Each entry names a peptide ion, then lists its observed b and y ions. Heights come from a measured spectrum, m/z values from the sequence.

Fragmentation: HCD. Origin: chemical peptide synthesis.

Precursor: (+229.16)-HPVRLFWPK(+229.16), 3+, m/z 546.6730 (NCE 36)
184.118 2 b1 2+
237.168 9 y2 2+
360.229 16 b4 2+
367.229 49 b1
376.276 73 y1
416.771 4 b5 2+
464.282 2 b2
473.328 100 y2
490.306 8 b6 2+
563.350 5 b3
631.872 3 b8 2+
636.395 95 y8 2+
659.408 19 y3
719.451 3 b4
806.476 9 y4
919.560 8 y5
1165.683 6 b7
1271.783 9 y8

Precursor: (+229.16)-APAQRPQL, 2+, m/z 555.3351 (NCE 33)
260.160 2 y2
301.207 100 b1
357.213 35 y3
377.232 61 b5 2+
405.235 7 y7 2+
425.758 2 b6 2+
469.297 14 b3
489.788 16 b7 2+
513.314 3 y4
597.356 15 b4
641.373 3 y5
712.410 5 y6
753.457 6 b5
809.463 97 y7

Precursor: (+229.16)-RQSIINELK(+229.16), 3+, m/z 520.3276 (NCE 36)
193.639 7 b1 2+
245.184 3 y2 2+
257.669 9 b2 2+
301.185 46 b3 2+
357.727 45 b4 2+
366.726 2 y4 2+
376.276 100 y1
386.271 7 b1
414.269 33 b5 2+
471.290 46 b6 2+
489.360 70 y2
535.811 51 b7 2+
592.353 11 b8 2+
601.362 15 b3
618.402 30 y3
714.446 18 b4
732.445 49 y4
827.530 8 b5
845.529 13 y5
941.573 5 b6
958.613 2 y6
1045.646 2 y7
1070.616 9 b7
1173.704 1 y8
1183.700 3 b8

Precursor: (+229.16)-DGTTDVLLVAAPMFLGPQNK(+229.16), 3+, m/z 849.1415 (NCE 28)
358.219 17 y4 2+
376.276 8 y1
386.729 7 y5 2+
443.271 3 y6 2+
490.319 8 y2
516.806 6 y7 2+
630.852 60 y9 2+
666.371 10 y10 2+
715.430 46 y4
719.341 4 b5
772.451 100 y5
818.409 21 b6
885.536 26 y6
931.493 43 b7
1032.604 11 y7
1044.578 34 b8
1143.646 21 b9
1163.644 4 y8
1214.683 25 b10
1260.697 97 y9
1285.720 58 b11
1331.734 12 y10
1402.771 10 y11

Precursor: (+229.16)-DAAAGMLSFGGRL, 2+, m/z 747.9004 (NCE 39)
345.197 100 b1
416.234 39 b2
487.271 41 b3
558.308 28 b4
615.330 69 b5
636.346 19 y6
746.370 72 b6
859.455 28 b7
937.492 17 y9
946.487 26 b8
1008.530 21 y10
1079.567 14 y11
1150.604 58 y12

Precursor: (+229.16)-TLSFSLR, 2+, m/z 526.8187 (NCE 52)
175.119 100 y1
288.203 11 y2
331.218 55 b1
375.235 6 y3
444.302 42 b2
522.303 5 y4
531.334 66 b3
609.336 6 y5
678.402 11 b4
722.420 3 y6
765.434 3 b5

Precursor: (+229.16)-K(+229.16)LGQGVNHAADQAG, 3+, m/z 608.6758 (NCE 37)
147.076 1 y2
275.135 2 y3
294.218 2 b1 2+
350.760 2 b2 2+
379.270 1 b3 2+
443.300 4 b4 2+
471.810 11 b5 2+
521.345 19 b6 2+
578.366 100 b7 2+
587.428 1 b1
646.896 14 b8 2+
682.414 4 b9 2+
717.933 2 b10 2+
775.446 5 b11 2+
1155.725 3 b7

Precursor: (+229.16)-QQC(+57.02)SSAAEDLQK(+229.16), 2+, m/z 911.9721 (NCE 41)
358.229 100 b1
376.276 94 y1
486.287 51 b2
504.334 44 y2
617.418 72 y3
646.318 32 b3
732.445 25 y4
733.350 25 b4
820.382 43 b5
861.488 14 y5
891.419 39 b6
932.525 21 y6
962.456 23 b7
1003.562 13 y7
1090.594 11 y8
1091.499 17 b8
1177.626 10 y9
1206.526 66 b9
1319.610 9 b10
1337.657 10 y10
1447.668 7 b11

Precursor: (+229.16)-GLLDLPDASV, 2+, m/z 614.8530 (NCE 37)
118.086 5 y1
205.118 15 y2
287.192 2 b1
400.276 8 b2
488.235 4 y5
513.360 8 b3
628.387 100 b4
741.471 52 b5
953.551 17 b7
1024.588 3 b8

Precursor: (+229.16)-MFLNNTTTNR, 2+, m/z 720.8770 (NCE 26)
175.119 65 y1
289.162 7 y2
361.211 86 b1
390.210 7 y3
491.257 15 y4
508.279 54 b2
592.305 10 y5
621.363 44 b3
706.348 13 y6
735.406 34 b4
820.391 38 y7
849.449 24 b5
933.475 52 y8
950.497 30 b6
1051.544 25 b7
1080.543 100 y9
1152.592 16 b8
1266.635 41 b9

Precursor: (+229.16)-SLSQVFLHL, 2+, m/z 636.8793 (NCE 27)
269.161 100 y2
317.202 2 b1
382.245 15 y3
430.286 2 b2
517.318 2 b3
529.313 7 y4
571.332 88 b8 2+
645.377 12 b4
744.445 25 b5
891.514 32 b6
1004.598 56 b7

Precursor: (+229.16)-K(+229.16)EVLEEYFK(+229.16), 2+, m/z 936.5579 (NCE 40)
376.276 80 y1
464.815 5 b4 2+
523.344 59 y2
529.337 14 b5 2+
587.428 72 b1
593.858 24 b6 2+
675.389 6 b7 2+
686.407 44 y3
716.471 100 b2
815.539 50 b3
928.623 46 b4
944.493 24 y5
1057.666 64 b5
1156.645 15 y7
1186.708 65 b6
1285.688 17 y8
1349.772 25 b7
1496.840 10 b8

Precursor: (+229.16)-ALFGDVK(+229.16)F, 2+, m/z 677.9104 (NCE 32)
301.207 73 b1
414.291 60 b2
561.360 31 b3
618.381 8 b4
622.413 100 y3
733.408 94 b5
737.440 7 y4
794.461 28 y5
941.529 40 y6
1054.613 40 y7

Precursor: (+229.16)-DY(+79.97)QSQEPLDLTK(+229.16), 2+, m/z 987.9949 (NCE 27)
345.197 25 b1
376.276 49 y1
477.323 32 y2
588.227 10 b2
590.407 100 y3
705.434 19 y4
716.285 17 b3
803.317 8 b4
915.571 84 y6
931.376 15 b5
1044.614 16 y7
1060.419 73 b6
1172.672 3 y8
1259.704 8 y9
1270.555 6 b8
1385.582 38 b9
1498.666 6 b10
1630.793 5 y11